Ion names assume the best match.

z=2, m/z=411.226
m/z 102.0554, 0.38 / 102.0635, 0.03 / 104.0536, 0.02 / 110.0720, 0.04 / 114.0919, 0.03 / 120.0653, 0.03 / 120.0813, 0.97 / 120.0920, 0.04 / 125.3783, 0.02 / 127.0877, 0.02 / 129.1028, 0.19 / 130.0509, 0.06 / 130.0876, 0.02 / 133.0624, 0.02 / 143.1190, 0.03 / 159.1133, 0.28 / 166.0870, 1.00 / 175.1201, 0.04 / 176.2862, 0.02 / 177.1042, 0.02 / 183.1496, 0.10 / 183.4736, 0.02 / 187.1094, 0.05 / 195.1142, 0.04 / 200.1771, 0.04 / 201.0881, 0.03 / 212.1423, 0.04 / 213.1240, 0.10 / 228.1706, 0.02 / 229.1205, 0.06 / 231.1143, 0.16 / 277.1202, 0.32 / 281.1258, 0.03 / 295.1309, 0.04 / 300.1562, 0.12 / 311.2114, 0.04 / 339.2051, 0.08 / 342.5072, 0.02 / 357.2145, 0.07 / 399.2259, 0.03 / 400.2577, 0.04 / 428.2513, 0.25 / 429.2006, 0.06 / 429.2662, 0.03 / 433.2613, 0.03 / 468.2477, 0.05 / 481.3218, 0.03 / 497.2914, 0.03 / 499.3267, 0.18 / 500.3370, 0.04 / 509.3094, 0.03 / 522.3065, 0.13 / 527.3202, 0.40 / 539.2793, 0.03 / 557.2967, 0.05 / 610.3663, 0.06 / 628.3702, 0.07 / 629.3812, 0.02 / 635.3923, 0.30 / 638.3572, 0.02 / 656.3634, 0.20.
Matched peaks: [(102.0554, "E immonium"), (120.0813, "F immonium"), (166.0870, "y1"), (200.1771, "a2"), (201.0881, "int(EA)"), (228.1706, "b2"), (229.1205, "int(VE)"), (277.1202, "y2-H2O"), (295.1309, "y2"), (300.1562, "int(VEA)"), (339.2051, "b3-H2O"), (357.2145, "b3"), (399.2259, "int(VEAV)"), (400.2577, "a4"), (428.2513, "b4"), (429.2006, "int(EAVE)"), (499.3267, "a5"), (509.3094, "b5-H2O"), (527.3202, "b5"), (628.3702, "a6"), (638.3572, "b6-H2O"), (656.3634, "b6")]
Suggested sequence: KVEAVEF
Confidence: 0.95
Alternatives: n/a
Mods: none | Molecular formula: C38H60N8O12 | Calculated monoisotopic mass: 820.4331 Da | Explained intensity: 66% | Cleavages seen: 5 of 6 | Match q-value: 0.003 | Specificity: one end was not made by the enzyme | Residues the ladder does not order: K1-V2

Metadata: Sample from Desulfofundulus sp. TPOSR. Recorded for this sample: strain: TPOSR (DSM 110707); genome: GCF_011393055.1; material: cells; treatment: methanol (20 mM) as electron donor; time: mid-exponential phase. Digestion protease: trypsin. Spectra from Orbitrap Exploris 480, fragmentation method HCD.